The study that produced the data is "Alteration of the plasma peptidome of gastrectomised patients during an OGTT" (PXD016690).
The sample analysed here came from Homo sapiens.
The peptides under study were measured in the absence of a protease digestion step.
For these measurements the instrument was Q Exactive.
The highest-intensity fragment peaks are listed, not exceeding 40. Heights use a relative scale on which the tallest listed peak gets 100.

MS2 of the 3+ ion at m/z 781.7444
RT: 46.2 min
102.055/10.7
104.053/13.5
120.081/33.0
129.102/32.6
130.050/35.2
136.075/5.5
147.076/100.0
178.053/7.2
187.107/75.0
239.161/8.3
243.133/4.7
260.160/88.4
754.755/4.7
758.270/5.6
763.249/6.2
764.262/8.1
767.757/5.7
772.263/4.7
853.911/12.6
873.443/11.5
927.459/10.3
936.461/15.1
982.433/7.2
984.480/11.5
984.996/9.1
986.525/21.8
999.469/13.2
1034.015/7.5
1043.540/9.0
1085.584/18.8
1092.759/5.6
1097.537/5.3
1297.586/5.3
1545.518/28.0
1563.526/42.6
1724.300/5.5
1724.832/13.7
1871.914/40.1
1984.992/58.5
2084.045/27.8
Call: QEKQELNEPPKQSTSFLVLQ (probable)
Chemical formula: C103H167N27O35
Precursor error: -0.2 ppm
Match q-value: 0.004
From protein: PDZ and LIM domain protein 1 (PDLIM1, O00151)
Protein positions: 201-220
Organism: Homo sapiens
Order not shown by the fragments: Q1-E8, P9-S15
Fragment matches:
147.08 → y1
260.16 → y2
1984.99 → b17
1871.91 → b16
130.05 → y1-NH3
120.08 → immonium F
2084.05 → b18
936.46 → b16++
1724.83 → b15
999.47 → b8
853.91 → b15-H2O++
984.48 → b17-NH3++
102.06 → immonium E
927.46 → b16-H2O++
1034.02 → b18-NH3++
982.43 → b8-NH3
243.13 → y2-NH3